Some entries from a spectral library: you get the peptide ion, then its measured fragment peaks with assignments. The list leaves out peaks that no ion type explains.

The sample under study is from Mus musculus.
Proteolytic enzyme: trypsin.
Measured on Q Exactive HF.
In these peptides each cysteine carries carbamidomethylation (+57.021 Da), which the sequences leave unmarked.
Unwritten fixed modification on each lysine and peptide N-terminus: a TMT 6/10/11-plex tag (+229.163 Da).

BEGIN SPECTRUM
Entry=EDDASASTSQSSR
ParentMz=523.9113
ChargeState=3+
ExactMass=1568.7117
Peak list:
101.072 [0.03][immonium Q] 102.056 [0.02][immonium E] 112.088 [0.05][immonium R-17] 141.066 [0.03][int(AS-18)]
157.109 [0.01][y1-18] 158.093 [0.12][y1-17] 159.077 [0.03][int(AS)] 161.092 [0.02][int(ST-28)]
171.077 [0.10][int(ST-18)] 175.119 [0.26][y1] 187.072 [0.02][int(DA)] 189.087 [0.05][int(ST)]
198.088 [0.02][int(SQ-18)] 216.098 [0.07][int(SQ)] 230.171 [0.17][whole tag] 245.124 [0.06][y2-17]
262.151 [0.07][y2] 331.218 [0.02][a1] 332.157 [0.03][y3-17] 349.184 [0.13][y3]
359.213 [0.09][b1] 459.232 [0.02][y4-18] 460.216 [0.07][y4-17] 474.240 [0.19][b2]
477.241 [0.14][y4] 546.263 [0.03][y5-18] 564.275 [0.31][y5] 571.256 [0.02][b3-18]
589.268 [1.00][b3] 632.310 [0.06][a4] 647.315 [0.01][y6-18] 660.306 [0.40][b4]
665.323 [0.17][y6] 719.343 [0.09][a5] 729.327 [0.36][b5-18] 747.338 [0.24][b5]
752.355 [0.19][y7] 790.377 [0.05][a6] 800.365 [0.02][b6-18] 818.374 [0.07][b6]
823.392 [0.06][y8] 887.392 [0.03][b7-18] 910.422 [0.02][y9]
END SPECTRUM
Confidence: 0.99

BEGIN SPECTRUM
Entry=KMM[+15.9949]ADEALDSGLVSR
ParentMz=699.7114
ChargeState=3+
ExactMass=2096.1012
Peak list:
102.056 [0.15][immonium E] 104.053 [0.04][immonium M] 112.088 [0.10][immonium R-17] 158.093 [0.13][y1-17]
175.119 [0.56][y1] 230.171 [1.00][whole tag] 245.125 [0.07][y2-17] 258.146 [0.06][int(SGL)]
262.152 [0.04][y2] 294.218 [0.06][b1^2] 359.738 [0.07][b2^2] 526.289 [0.05][b5^2]
531.327 [0.08][y5] 590.809 [0.06][b6^2] 600.351 [0.05][y6-18] 618.359 [0.43][y6]
626.329 [0.05][b7^2] 674.357 [0.06][b8-17^2] 678.377 [0.09][p-64^3] 733.385 [0.12][y7]
917.507 [0.06][y9] 1046.552 [0.10][y10] 1232.614 [0.05][y12]
END SPECTRUM
Confidence: 0.90
Not ruled out: KM[+15.9949]MADEALDSGLVSR (0.10)

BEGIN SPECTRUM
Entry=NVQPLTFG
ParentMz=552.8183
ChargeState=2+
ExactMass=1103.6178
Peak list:
101.072 [0.06][immonium Q] 120.081 [0.91][immonium F] 183.149 [0.16][int(PL-28)] 197.129 [0.01][int(LT-18)]
211.144 [0.07][int(PL)] 215.139 [0.06][int(LT)] 221.129 [0.29][int(TF-28)] 223.108 [0.15][y2]
228.134 [0.01][int(VQ)] 230.170 [0.20][whole tag] 231.113 [0.02][int(TF-18)] 249.124 [0.06][int(TF)]
294.181 [0.12][int(PLT-18)] 312.192 [0.07][int(PLT)] 316.219 [0.05][a1] 344.213 [0.46][b1]
415.287 [0.23][a2] 443.282 [0.61][b2] 543.346 [0.17][a3] 571.341 [1.00][b3]
668.394 [0.06][b4] 753.483 [0.06][a5] 781.478 [0.06][b5] 864.516 [0.04][b6-18]
END SPECTRUM
Confidence: 0.98

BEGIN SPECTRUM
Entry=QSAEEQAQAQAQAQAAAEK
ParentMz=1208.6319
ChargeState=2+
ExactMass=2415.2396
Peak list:
101.072 [0.06][immonium Q] 183.077 [0.06][int(AE-18)] 200.103 [0.18][int(QA)] 201.087 [0.02][int(AE)]
230.171 [1.00][whole tag] 271.141 [0.13][int(AQA)] 328.162 [0.09][int(QAQ)] 330.234 [0.22][a1]
342.177 [0.03][int(AQAA)] 358.229 [0.45][b1] 376.276 [0.57][y1] 399.199 [0.08][int(QAQA)]
417.267 [0.10][a2] 427.252 [0.01][b2-18] 445.261 [0.31][b2] 487.308 [0.05][y2-18]
488.305 [0.13][a3] 498.288 [0.04][b3-18] 505.319 [0.29][y2] 516.299 [0.24][b3]
576.356 [0.33][y3] 617.346 [0.16][a4] 645.342 [0.46][b4] 647.394 [0.35][y4]
718.431 [0.29][y5] 746.390 [0.15][a5] 774.384 [0.45][b5] 828.475 [0.02][y6-18]
829.465 [0.09][y6-17] 846.490 [0.13][y6] 874.448 [0.12][a6] 884.433 [0.02][b6-18]
885.422 [0.03][b6-17] 902.444 [0.45][b6] 917.528 [0.20][y7] 945.484 [0.05][a7]
955.475 [0.03][b7-18] 956.457 [0.03][b7-17] 973.481 [0.27][b7] 1028.561 [0.05][y8-17]
1045.584 [0.08][y8] 1073.545 [0.07][a8] 1084.522 [0.05][b8-17] 1101.539 [0.27][b8]
1116.622 [0.11][y9] 1155.554 [0.01][b9-17] 1172.578 [0.14][b9] 1227.663 [0.02][y10-17]
1244.679 [0.04][y10] 1283.609 [0.02][b10-17] 1300.636 [0.11][b10] 1315.721 [0.06][y11]
1316.720 [0.07][y11 M+1] 1371.672 [0.04][b11] 1426.759 [0.01][y12-17] 1499.727 [0.04][b12]
1698.824 [0.01][b14]
END SPECTRUM
Confidence: 0.99

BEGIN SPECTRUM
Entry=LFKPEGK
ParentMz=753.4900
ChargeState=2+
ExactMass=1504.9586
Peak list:
230.171 [1.00][whole tag] 315.260 [0.12][a1] 343.254 [0.18][b1] 376.276 [0.08][y1]
433.298 [0.16][y2] 462.327 [0.03][a2] 490.323 [0.13][b2] 508.830 [0.04][y5^2]
537.344 [0.02][b5^2] 562.339 [0.03][y3] 582.366 [0.04][y6^2] 641.382 [0.02][y4-18]
659.394 [0.49][y4] 819.587 [0.14][a3] 847.583 [0.22][b3] 1016.652 [0.06][y5]
1045.684 [0.02][a5] 1073.680 [0.04][b5] 1130.702 [0.01][b6] 1163.721 [0.06][y6]
END SPECTRUM
Confidence: 0.99

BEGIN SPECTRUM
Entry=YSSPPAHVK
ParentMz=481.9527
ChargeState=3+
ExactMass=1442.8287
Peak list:
110.072 [1.00][immonium H] 136.076 [0.03][immonium Y] 195.113 [0.03][int(PP)] 209.104 [0.04][int(AH)]
209.140 [0.12][int(HV-28)] 230.171 [0.33][whole tag] 237.135 [0.06][int(HV)] 266.152 [0.01][int(PPA)]
306.156 [0.04][int(PAH)] 306.705 [0.09][y3^2] 359.248 [0.01][y1-17] 365.239 [0.06][a1]
376.276 [0.61][y1] 390.751 [0.01][y5^2] 393.234 [0.14][b1] 439.278 [0.03][y6^2]
452.274 [0.05][a2] 462.255 [0.09][b2-18] 475.345 [0.54][y2] 480.266 [0.30][b2]
539.303 [0.22][a3] 549.288 [0.31][b3-18] 567.299 [0.87][b3] 612.405 [0.14][y3]
646.341 [0.04][b4-18] 664.352 [0.03][b4] 683.442 [0.06][y4] 780.496 [0.06][y5]
804.447 [0.14][a6] 832.443 [0.12][b6]
END SPECTRUM
Confidence: 0.99